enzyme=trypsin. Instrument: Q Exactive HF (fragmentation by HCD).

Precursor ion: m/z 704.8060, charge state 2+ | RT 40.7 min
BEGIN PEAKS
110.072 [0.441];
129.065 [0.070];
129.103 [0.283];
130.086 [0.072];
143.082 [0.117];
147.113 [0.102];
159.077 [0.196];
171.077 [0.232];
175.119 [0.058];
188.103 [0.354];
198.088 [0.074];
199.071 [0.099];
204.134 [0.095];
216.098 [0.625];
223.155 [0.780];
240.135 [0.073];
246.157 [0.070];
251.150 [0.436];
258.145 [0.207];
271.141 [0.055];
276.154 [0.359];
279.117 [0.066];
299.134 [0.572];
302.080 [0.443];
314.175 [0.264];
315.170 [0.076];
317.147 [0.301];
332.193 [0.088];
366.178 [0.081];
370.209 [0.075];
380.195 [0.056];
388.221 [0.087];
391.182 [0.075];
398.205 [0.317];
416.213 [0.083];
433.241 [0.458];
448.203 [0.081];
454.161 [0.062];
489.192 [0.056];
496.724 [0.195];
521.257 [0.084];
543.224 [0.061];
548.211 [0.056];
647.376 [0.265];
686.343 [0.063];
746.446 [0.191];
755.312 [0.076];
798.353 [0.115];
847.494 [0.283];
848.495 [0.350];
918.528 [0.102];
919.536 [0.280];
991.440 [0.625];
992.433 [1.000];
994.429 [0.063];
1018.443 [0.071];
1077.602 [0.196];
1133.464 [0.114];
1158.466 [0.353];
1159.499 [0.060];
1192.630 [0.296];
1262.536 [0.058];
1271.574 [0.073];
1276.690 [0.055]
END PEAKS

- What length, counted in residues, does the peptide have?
  12 residues in total.

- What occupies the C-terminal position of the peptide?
  Residue: lysine (K).

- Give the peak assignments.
  110.072 = imm. H, 129.103 = y1-H2O, 130.086 = y1-NH3, 147.113 = y1, 223.155 = a2, 251.150 = b2, 258.145 = y2-H2O, 276.154 = y2, 366.178 = b3, 391.182 = y3, 448.203 = y4, 798.353 = b7, 1018.443 = b9, 1133.464 = b10, 1158.466 = y10

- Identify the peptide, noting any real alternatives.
  1) HIDTAEMYGN(+0.98)EK, almost certain, 99%

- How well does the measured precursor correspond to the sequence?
  We calculate m/z 704.8061, so the error is -0.1 ppm.

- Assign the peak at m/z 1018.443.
  The ion at m/z 1018.443 is b9, corresponding to the first 9 residues (HIDTAEMYG), charge 1+.

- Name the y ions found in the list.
  y1, y2, y3, y4 and y10.

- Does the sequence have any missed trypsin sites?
  Missed sites: 0.